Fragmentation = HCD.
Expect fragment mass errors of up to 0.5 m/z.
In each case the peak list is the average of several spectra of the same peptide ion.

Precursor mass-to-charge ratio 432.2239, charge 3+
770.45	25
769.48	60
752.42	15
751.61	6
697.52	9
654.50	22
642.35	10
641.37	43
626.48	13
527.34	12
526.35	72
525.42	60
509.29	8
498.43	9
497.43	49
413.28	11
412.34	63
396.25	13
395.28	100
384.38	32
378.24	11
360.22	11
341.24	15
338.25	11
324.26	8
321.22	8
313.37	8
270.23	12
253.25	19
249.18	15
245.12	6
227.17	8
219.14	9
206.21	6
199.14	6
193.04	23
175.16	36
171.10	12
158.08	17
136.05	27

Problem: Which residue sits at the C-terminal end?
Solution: R = arginine.

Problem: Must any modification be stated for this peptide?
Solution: None to report.

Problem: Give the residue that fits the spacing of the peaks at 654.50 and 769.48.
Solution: A residue mass of 115.03, that of aspartate (D), matches the observed gap of 114.98.

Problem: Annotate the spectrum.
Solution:
m/z 175.16: y1 +R
m/z 338.25: y2 +Y
m/z 395.28: y3 +G
m/z 526.35: y4 +M
m/z 641.37: y5 +D
m/z 270.23: b2 +LR
m/z 341.24: b3 +A
m/z 171.10: b3++
m/z 412.34: b4 +A
m/z 525.42: b5 +L
m/z 654.50: b6 +E
m/z 769.48: b7 +D
m/z 378.24: y3-NH3
m/z 509.29: y4-NH3
m/z 253.25: b2-NH3
m/z 324.26: b3-NH3
m/z 751.61: b7-H2O
m/z 313.37: a3
m/z 384.38: a4
m/z 752.42: b7-NH3 or y6-H2O
m/z 136.05: Y immonium
m/z 396.25: y3 13C
m/z 413.28: b4 13C
m/z 527.34: y4 13C
m/z 642.35: y5 13C

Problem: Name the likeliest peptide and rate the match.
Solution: LRAALEDMGYR
Match confidence: 99%

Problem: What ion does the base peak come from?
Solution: Ion y3 is the peak at m/z 395.28: the last 3 residues (GYR), charge 1+.

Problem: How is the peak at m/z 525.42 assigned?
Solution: You are looking at b5 at m/z 525.42, which corresponds to the first 5 residues (LRAAL), charge 1+.

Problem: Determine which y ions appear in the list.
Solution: y1, y2, y3, y4 and y5.

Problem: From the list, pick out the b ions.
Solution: b2, b3, b4, b5, b6 and b7.